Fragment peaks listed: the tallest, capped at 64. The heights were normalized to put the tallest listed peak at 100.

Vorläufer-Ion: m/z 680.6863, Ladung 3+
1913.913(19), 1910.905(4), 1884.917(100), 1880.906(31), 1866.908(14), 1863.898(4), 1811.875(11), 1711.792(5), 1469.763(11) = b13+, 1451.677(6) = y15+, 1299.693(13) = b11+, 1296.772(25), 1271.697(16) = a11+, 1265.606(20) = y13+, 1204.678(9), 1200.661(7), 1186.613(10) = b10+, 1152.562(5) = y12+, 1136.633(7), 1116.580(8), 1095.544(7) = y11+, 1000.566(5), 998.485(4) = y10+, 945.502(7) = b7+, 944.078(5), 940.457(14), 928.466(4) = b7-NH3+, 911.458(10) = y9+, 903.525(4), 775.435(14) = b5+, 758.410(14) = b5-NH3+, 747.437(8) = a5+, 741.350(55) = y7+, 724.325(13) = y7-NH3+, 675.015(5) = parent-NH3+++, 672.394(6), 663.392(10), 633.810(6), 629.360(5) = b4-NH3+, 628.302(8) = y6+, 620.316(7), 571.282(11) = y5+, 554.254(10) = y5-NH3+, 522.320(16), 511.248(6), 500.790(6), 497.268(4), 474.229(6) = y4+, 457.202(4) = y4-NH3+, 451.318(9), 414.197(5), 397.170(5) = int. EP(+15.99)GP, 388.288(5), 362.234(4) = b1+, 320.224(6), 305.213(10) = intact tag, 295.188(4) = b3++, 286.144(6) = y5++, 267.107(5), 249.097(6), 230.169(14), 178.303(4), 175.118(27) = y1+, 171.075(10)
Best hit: (+304.21)-GARGEP(+15.99)GPSGLP(+15.99)GPP(+15.99)GER
Posterior probability: 75%

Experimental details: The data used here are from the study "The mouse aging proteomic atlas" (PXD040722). Organism: Mus musculus. Sample conditions: strain: C57BL/6J; genotype: wild type; mixed in run: ages 6, 15, 24 and 30 months. The digest was prepared with trypsin. The experiment used Orbitrap Fusion Lumos as its mass spectrometer.